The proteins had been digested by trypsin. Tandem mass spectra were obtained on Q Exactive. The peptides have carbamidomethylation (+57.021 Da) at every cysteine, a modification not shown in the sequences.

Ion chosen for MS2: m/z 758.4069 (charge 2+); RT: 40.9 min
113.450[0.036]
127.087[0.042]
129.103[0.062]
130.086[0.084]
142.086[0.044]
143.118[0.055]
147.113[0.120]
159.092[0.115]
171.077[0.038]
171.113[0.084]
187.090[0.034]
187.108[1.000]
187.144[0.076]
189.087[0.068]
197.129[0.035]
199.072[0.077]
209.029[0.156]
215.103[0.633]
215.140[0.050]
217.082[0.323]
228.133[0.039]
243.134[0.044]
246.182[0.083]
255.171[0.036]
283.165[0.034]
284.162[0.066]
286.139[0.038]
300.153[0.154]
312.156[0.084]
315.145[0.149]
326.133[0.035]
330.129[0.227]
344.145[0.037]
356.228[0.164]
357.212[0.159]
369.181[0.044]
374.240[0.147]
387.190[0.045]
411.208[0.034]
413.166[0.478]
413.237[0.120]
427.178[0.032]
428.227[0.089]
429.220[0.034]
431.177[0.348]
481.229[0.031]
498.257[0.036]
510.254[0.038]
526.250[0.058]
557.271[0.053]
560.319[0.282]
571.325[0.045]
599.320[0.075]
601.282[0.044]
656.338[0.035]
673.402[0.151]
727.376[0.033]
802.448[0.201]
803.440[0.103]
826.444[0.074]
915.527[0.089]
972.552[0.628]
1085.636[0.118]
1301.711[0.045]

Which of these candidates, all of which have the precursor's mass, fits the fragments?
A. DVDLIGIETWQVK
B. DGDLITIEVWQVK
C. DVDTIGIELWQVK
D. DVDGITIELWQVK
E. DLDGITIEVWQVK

Candidate C: DVDTIGIELWQVK. The b and y ions that match come to 7 for A, 4 for B, 14 for C, 11 for D and 5 for E.

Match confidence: confident
Annotation:
y1 147.113
y2 246.182
y3 374.240
y4 560.319
y5 673.402
y6 802.448
y7 915.527
y8 972.552
y9 1085.636
y11 1301.711
b2 215.103
b3 330.129
b4 431.177
b6 601.282
y1-18 129.103
y1-17 130.086
y3-18 356.228
y3-17 357.212
b4-18 413.166
b5-18 526.250
a2 187.108
internal IG-28 143.118
internal IG 171.113
internal TI-28 187.144
internal DT-28 189.087
internal TI-18 197.129
internal DT-18 199.072
internal TI 215.140
internal DT 217.082
internal QV 228.133
internal IE 243.134
internal GIE 300.153
internal WQ 315.145
internal DTIG 387.190
internal IGIE 413.237
internal LWQ 428.227
internal ELWQ 557.271
imm(W) 159.092